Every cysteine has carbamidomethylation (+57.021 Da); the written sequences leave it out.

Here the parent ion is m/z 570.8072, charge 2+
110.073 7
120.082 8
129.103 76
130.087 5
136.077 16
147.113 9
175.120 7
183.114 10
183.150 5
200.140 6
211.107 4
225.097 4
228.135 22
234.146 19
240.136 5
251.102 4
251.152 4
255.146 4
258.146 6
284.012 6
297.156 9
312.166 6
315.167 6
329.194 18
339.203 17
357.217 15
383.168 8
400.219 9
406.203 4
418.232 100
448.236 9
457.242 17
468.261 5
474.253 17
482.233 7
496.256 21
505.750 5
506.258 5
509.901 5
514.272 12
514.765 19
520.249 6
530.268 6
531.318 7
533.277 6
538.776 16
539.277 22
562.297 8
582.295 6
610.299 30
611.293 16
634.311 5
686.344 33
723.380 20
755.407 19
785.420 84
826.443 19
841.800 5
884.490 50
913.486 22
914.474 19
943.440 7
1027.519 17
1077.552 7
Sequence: INSASHIPSSK - 0.99
Monoisotopic mass: 1139.5935 Da | Cleavages seen: 8 of 10 | From protein: Actin-binding LIM protein 1 (ABLIM1, O14639) | Location: 642-652 | Organism: Homo sapiens | Measured neutral mass: 1139.600 Da | Order not fixed by the main ion series: S5-H6, P8-S9
Interpreted peaks: 110.073 = immonium H, 129.103 = y1-H2O, 130.087 = y1-NH3, 147.113 = y1, 200.140 = a2, 211.107 = b2-NH3, 228.135 = b2, 234.146 = y2, 297.156 = b3-H2O, 315.167 = b3, 383.168 = int. SASH, 400.219 = y4-H2O, 418.232 = y4, 448.236 = y9-H2O 2+, 457.242 = y9 2+, 505.750 = y10-NH3 2+, 531.318 = y5, 562.297 = prec-NH3 2+, 610.299 = b6, 723.380 = b7, 755.407 = y7, 826.443 = y8, 1027.519 = y10

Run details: The sample originates from Homo sapiens. Fragmentation type: HCD.